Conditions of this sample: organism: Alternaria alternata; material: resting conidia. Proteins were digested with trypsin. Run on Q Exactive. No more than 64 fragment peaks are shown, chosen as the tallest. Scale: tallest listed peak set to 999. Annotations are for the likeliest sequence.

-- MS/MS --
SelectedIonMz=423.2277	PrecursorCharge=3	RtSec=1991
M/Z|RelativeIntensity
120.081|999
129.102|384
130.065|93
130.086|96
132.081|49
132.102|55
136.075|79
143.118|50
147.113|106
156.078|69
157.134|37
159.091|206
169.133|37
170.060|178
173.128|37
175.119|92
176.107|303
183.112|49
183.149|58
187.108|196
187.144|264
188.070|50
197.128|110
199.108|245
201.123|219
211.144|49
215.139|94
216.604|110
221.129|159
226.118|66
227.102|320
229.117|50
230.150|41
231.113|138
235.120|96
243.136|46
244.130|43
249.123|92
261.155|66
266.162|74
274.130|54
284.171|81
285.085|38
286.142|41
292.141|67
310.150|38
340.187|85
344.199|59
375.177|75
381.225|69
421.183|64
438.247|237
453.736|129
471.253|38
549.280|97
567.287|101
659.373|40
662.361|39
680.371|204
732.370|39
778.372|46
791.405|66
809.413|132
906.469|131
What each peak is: 147.113 y1; 284.171 y2; 381.225 y3; 438.247 y4; 567.287 y5; 680.371 y6; 809.413 y7; 906.469 y8; 453.736 y8^2; 249.123 b2; 129.102 y1-H2O; 130.086 y1-NH3; 266.162 y2-H2O; 549.280 y5-H2O; 662.361 y6-H2O; 791.405 y7-H2O; 231.113 b2-H2O; 344.199 b3-H2O; 221.129 a2; 292.141 internal GPH; 340.187 internal IPE; 421.183 internal EGPH; 120.081 immonium F
Putative peptide: FTIPELEGPHK
Confidence: confident
Competing matches: none
Mods: none
Elemental formula: C59H90N14O17
Calculated mass: 1266.6608 Da
Explained intensity: 48%
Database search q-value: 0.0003
Neutral mass: 1266.661 Da
Specificity: one end was not made by the enzyme
Order not fixed by the main ion series: F1-T2